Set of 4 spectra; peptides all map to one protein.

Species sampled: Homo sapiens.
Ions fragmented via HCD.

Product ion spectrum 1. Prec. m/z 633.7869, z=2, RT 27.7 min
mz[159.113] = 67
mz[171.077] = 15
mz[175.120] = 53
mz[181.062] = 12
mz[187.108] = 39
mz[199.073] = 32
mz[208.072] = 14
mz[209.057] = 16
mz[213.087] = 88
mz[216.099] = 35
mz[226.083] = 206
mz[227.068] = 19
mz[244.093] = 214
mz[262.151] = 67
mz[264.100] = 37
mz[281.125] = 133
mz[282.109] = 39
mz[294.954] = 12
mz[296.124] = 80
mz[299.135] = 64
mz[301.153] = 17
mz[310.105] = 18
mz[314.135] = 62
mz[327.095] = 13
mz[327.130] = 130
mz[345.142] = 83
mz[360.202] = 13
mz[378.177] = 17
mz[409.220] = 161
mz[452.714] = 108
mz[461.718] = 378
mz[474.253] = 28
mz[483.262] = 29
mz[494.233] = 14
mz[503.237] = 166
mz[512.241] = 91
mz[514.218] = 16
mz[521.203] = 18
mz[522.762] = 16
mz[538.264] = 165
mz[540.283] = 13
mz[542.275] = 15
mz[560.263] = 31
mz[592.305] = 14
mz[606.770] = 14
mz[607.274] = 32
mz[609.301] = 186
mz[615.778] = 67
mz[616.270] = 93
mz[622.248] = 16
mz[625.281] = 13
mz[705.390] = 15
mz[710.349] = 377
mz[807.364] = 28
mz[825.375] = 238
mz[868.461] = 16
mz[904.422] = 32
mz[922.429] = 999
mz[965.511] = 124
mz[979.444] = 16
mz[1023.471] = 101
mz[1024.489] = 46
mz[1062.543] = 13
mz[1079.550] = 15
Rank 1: ENTPDTAEFSR
Probability: 99%
Matched peaks: 175.120 (y1) | 262.151 (y2) | 409.220 (y3) | 538.264 (y4) | 609.301 (y5) | 710.349 (y6) | 825.375 (y7) | 922.429 (y8) | 461.718 (y8++) | 1023.471 (y9) | 512.241 (y9++) | 244.093 (b2) | 345.142 (b3) | 807.364 (y7-H2O) | 904.422 (y8-H2O) | 452.714 (y8-H2O++) | 503.237 (y9-H2O++) | 560.263 (y10-H2O++) | 226.083 (b2-H2O) | 227.068 (b2-NH3) | 327.130 (b3-H2O) | 216.099 (a2) | 213.087 (internal-PD) | 296.124 (internal-TPD-H2O) | 314.135 (internal-TPD) | 514.218 (internal-PDTAE)

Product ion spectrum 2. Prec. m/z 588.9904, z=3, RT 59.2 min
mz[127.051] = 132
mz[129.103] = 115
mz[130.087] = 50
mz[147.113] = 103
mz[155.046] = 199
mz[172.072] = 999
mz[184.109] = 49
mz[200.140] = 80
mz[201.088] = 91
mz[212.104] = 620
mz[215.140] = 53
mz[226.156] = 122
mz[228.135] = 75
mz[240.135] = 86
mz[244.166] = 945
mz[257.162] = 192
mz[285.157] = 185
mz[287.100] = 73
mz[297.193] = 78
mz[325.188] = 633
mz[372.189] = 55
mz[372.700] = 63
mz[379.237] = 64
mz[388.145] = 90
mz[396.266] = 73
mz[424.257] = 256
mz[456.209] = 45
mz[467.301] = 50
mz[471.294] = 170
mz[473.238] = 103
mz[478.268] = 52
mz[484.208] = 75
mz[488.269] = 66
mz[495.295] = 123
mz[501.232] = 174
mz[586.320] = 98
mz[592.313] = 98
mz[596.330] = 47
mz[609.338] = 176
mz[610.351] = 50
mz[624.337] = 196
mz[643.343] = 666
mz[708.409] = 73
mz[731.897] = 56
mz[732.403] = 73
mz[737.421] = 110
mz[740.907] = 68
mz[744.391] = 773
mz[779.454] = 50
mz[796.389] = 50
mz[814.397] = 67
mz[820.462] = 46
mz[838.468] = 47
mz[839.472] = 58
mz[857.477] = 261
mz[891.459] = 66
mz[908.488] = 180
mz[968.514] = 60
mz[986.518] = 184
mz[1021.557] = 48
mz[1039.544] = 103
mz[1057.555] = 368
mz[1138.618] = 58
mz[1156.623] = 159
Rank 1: GNIPNIVAELTGDNIPK
Probability: 99%
Matched peaks: 147.113 (y1) | 244.166 (y2) | 471.294 (y4) | 586.320 (y5) | 643.343 (y6) | 744.391 (y7) | 372.700 (y7++) | 857.477 (y8) | 986.518 (y9) | 1057.555 (y10) | 1156.623 (y11) | 740.907 (y14++) | 172.072 (b2) | 285.157 (b3) | 609.338 (b6) | 708.409 (b7) | 908.488 (b9) | 129.103 (y1-H2O) | 130.087 (y1-NH3) | 226.156 (y2-H2O) | 839.472 (y8-H2O) | 968.514 (y9-H2O) | 1039.544 (y10-H2O) | 1138.618 (y11-H2O) | 731.897 (y14-H2O++) | 155.046 (b2-NH3) | 592.313 (b6-NH3) | 891.459 (b9-NH3) | 257.162 (a3) | 184.109 (internal-PN-CO) | 200.140 (internal-NI-CO) | 201.088 (internal-AE) | 212.104 (internal-PN) | 215.140 (internal-LT) | 228.135 (internal-NI) | 287.100 (internal-GDN) | 325.188 (internal-NIP) | 388.145 (internal-TGDN) | 424.257 (internal-PNIV) | 495.295 (internal-PNIVA) | 624.337 (internal-PNIVAE) | 732.403 (y14-H2O++ M+1)

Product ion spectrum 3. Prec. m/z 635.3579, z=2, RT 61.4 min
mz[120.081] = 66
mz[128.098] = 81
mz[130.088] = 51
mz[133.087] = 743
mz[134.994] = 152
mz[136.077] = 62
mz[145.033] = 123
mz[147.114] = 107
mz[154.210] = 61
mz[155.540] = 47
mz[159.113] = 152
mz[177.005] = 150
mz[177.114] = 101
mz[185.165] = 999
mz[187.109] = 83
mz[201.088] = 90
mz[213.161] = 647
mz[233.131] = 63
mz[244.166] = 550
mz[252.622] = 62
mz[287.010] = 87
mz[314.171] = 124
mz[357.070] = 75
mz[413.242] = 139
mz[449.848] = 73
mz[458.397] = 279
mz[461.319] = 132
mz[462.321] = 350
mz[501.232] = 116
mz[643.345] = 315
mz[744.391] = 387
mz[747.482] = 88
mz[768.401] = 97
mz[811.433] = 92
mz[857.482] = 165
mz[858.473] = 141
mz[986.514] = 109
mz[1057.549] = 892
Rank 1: IVAELTGDNIPK
Probability: 99%
Matched peaks: 147.114 (y1) | 244.166 (y2) | 643.345 (y6) | 744.391 (y7) | 857.482 (y8) | 986.514 (y9) | 1057.549 (y10) | 213.161 (b2) | 413.242 (b4) | 130.088 (y1-NH3) | 185.165 (a2) | 201.088 (internal-AE) | 314.171 (internal-AEL)

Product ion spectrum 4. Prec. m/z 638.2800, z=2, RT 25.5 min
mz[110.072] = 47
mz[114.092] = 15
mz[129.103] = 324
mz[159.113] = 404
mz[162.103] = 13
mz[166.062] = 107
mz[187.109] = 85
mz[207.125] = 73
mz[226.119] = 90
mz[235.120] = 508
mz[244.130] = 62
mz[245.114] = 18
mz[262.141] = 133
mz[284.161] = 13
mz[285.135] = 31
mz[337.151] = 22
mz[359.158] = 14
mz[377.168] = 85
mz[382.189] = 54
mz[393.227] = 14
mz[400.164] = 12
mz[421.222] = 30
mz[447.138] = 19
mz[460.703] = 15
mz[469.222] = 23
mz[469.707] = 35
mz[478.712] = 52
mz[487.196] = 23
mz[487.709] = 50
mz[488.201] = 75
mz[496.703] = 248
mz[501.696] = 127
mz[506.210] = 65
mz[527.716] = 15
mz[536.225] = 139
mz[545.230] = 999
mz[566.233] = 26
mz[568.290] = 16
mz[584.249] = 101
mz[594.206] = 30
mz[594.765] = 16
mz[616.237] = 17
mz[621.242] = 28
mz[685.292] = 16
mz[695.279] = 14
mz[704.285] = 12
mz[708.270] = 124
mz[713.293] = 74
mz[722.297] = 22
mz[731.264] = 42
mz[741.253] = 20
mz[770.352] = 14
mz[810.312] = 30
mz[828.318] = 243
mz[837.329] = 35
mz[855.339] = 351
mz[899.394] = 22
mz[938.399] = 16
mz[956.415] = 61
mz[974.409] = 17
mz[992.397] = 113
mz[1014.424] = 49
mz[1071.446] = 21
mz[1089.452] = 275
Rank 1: SVPHFSDEDKD
Probability: 99%
Matched peaks: 262.141 (y2) | 377.168 (y3) | 506.210 (y4) | 621.242 (y5) | 708.270 (y6) | 855.339 (y7) | 992.397 (y8) | 496.703 (y8++) | 1089.452 (y9) | 545.230 (y9++) | 594.765 (y10++) | 187.109 (b2) | 284.161 (b3) | 421.222 (b4) | 568.290 (b5) | 770.352 (b7) | 899.394 (b8) | 1014.424 (b9) | 244.130 (y2-H2O) | 245.114 (y2-NH3) | 359.158 (y3-H2O) | 488.201 (y4-H2O) | 837.329 (y7-H2O) | 1071.446 (y9-H2O) | 536.225 (y9-H2O++) | 159.113 (a2) | 393.227 (a4) | 207.125 (internal-PH-CO) | 235.120 (internal-PH) | 285.135 (internal-HF) | 382.189 (internal-PHF) | 447.138 (internal-SDED) | 469.222 (internal-PHFS) | 487.196 (internal-HFSD) | 584.249 (internal-PHFSD) | 713.293 (internal-PHFSDE) | 110.072 (immonium H)

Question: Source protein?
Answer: Neuroendocrine protein 7B2 (SCG5, P05408).

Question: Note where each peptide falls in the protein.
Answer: GNIPNIVAELTGDNIPK (89-105), IVAELTGDNIPK (94-105), ENTPDTAEFSR (132-142), SVPHFSDEDKD (200-210).

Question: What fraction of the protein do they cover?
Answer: 39 of its 212 residues (18%).